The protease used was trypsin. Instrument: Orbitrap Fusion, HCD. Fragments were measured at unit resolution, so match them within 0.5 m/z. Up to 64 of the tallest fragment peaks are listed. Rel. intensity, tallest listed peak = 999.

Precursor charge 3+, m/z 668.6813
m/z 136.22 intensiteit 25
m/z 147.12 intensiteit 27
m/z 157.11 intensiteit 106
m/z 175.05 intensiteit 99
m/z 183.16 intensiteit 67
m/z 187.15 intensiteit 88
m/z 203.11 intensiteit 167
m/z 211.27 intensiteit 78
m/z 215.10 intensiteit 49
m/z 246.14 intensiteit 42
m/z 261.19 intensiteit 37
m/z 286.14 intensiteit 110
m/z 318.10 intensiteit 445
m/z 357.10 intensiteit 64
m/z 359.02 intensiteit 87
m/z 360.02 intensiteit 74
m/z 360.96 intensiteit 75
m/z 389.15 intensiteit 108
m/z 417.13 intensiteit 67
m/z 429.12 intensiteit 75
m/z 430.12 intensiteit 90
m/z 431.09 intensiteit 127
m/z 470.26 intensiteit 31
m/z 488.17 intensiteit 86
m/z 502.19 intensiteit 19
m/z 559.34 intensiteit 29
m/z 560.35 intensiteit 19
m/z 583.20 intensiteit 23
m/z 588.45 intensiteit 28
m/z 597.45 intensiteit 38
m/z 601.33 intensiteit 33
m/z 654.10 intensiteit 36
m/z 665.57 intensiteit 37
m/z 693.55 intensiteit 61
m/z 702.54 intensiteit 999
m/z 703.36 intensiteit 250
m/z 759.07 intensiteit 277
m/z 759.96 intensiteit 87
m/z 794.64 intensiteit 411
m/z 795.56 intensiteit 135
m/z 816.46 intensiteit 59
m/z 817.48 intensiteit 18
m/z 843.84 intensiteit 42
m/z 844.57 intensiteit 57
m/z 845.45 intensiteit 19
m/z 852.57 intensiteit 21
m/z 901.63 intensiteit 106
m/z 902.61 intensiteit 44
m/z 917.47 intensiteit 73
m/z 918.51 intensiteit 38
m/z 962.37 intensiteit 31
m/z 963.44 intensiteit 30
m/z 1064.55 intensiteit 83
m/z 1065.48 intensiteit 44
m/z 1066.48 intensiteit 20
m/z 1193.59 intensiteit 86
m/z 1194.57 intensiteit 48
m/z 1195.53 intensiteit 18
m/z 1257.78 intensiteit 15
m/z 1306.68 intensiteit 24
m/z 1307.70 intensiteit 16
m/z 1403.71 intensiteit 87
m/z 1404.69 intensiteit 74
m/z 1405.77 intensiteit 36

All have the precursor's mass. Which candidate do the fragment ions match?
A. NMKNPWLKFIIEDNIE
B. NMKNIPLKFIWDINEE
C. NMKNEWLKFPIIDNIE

Final answer: B, NMKNIPLKFIWDINEE. Matching the b and y ions to the spectrum gives 8 for A, 15 for B and 6 for C.

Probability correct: 99%
Matched peaks: 1193.59 (y(9)+); 597.45 (y(9)++); 1306.68 (y(10)+); 654.10 (y(10)++); 1403.71 (y(11)+); 702.54 (y(11)++); 759.07 (y(12)++); 246.14 (b(2)+); 488.17 (b(4)+); 588.45 (y(9)-H2O++); 583.20 (b(5)-H2O+); 1194.57 (y(9)+ isotope); 1307.70 (y(10)+ isotope); 1404.69 (y(11)+ isotope)